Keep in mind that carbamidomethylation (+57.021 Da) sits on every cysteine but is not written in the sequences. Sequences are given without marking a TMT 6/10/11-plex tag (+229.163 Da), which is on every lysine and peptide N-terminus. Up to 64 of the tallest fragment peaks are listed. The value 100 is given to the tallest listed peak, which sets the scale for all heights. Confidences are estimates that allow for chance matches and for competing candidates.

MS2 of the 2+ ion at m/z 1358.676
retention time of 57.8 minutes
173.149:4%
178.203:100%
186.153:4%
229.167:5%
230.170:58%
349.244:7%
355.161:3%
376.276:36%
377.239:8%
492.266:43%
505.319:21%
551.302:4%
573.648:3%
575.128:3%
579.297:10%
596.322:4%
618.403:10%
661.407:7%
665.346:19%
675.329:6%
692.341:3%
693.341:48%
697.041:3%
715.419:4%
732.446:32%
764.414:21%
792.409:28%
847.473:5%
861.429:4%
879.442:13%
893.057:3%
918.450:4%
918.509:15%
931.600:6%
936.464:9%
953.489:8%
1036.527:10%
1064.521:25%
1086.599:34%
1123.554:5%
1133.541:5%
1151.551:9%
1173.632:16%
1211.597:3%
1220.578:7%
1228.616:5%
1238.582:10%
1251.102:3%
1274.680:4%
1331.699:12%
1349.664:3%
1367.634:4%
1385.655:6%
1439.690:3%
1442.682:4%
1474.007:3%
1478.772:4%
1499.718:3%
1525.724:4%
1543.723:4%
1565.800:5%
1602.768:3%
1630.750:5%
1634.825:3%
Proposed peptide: FDSNVSGQSSFGTSPAADNIEK (0.99)
Theoretical neutral mass: 2715.3393 Da; Intensity explained: 77%; Backbone bonds with an ion: 20 of 21; Protein match: OCIA domain-containing protein 1 (Ociad1, Q9CRD0); Residues: 134-155; Stretches of unproven order: P15-A16
Labelled peaks:
173.149:4% ?
178.203:100% ?
186.153:4% ?
229.167:5% ?
230.170:58% cleaved tag
349.244:7% a1
355.161:3% internal PAAD
376.276:36% y1
377.239:8% b1
492.266:43% b2
505.319:21% y2
551.302:4% a3
573.648:3% ?
575.128:3% ?
579.297:10% b3
596.322:4% ?
618.403:10% y3
661.407:7% ?
665.346:19% a4
675.329:6% b4-18
692.341:3% ?
693.341:48% b4
697.041:3% ?
715.419:4% y4-17
732.446:32% y4
764.414:21% a5
792.409:28% b5
847.473:5% y5
861.429:4% b6-18
879.442:13% b6
893.057:3% ?
918.450:4% b7-18
918.509:15% y6
931.600:6% ?
936.464:9% b7
953.489:8% ?
1036.527:10% a8
1064.521:25% b8
1086.599:34% y8
1123.554:5% a9
1133.541:5% b9-18
1151.551:9% b9
1173.632:16% y9
1211.597:3% ?
1220.578:7% b10-18
1228.616:5% ?
1238.582:10% b10
1251.102:3% ?
1274.680:4% y10
1331.699:12% y11
1349.664:3% precursor-18^2+
1367.634:4% b11-18
1385.655:6% b11
1439.690:3% ?
1442.682:4% b12
1474.007:3% ?
1478.772:4% y12
1499.718:3% ?
1525.724:4% b13-18
1543.723:4% b13
1565.800:5% y13
1602.768:3% a14
1630.750:5% b14
1634.825:3% y14-18

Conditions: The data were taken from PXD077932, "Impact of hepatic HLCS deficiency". The sample was obtained from Mus musculus. Experimental condition: run type: fraction series; material: liver; genotype: Hlcs floxed; time: 24 h fasted; tmt mix: eGFP-injected control and iCre-injected Hlcs liver knockout; fraction: 13. Enzyme: trypsin. MS2 spectra: HCD, acquired on Orbitrap Fusion Lumos.